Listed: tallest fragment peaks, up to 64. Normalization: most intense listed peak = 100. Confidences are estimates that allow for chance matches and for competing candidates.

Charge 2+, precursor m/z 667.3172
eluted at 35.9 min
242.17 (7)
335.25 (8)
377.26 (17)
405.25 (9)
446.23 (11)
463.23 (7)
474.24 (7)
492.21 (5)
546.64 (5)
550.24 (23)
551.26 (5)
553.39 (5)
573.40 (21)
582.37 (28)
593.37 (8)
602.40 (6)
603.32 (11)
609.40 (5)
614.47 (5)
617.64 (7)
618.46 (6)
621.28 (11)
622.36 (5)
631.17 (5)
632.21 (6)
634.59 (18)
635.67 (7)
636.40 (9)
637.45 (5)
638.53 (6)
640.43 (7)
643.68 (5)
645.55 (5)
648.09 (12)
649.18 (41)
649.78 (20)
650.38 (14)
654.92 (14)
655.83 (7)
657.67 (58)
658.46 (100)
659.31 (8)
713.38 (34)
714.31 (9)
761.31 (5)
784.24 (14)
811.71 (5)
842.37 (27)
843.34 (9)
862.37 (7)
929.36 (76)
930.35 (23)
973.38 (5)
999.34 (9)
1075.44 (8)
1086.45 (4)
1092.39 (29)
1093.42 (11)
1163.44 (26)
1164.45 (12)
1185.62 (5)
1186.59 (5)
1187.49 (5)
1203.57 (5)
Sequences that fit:
1. VAAYSEYSQSTK | secure
Elemental formula: C58H88N14O22 | Matched intensity: 64% | Cleavages seen: 10 of 11 | Source protein: Lipoma HMGIC fusion partner-like 3 protein (A0A8W8LLZ8) | Location: 246-257 | Observed mass: 1332.620 Da | Residues whose order the peaks leave open: V1-A2
Peak labels: 658.46 (p-H2O++); 929.36 (y8); 713.38 (y6); 1092.39 (y9); 582.37 (y10++); 842.37 (y7); 1163.44 (y10); 550.24 (y5); 930.35 (y8 iso1); 573.40 (y10-H2O++); 377.26 (a4); 784.24 (b7); 1164.45 (y10 iso1); 621.28 (b6); 603.32 (b6-H2O); 446.23 (y4-NH3); 1093.42 (y9 iso1); 405.25 (b4); 843.34 (y7 iso1); 999.34 (b9); 714.31 (y6 iso1); 1075.44 (y9-NH3); 335.25 (y3); 474.24 (b5-H2O); 242.17 (b3); 463.23 (y4); 622.36 (b6 iso1); 551.26 (y5 iso1); 492.21 (b5); 1187.49 (b11); 1086.45 (b10)

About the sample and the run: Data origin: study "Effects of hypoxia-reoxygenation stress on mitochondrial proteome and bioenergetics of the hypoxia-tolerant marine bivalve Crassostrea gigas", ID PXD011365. Derived from Magallana gigas. The sample: material: gill mitochondria; extract: phosphoprotein-enriched mitochondrial proteins. enzyme=trypsin. For these spectra the fragmentation method was CID. Low-resolution MS/MS; allow 0.5 m/z on fragment masses.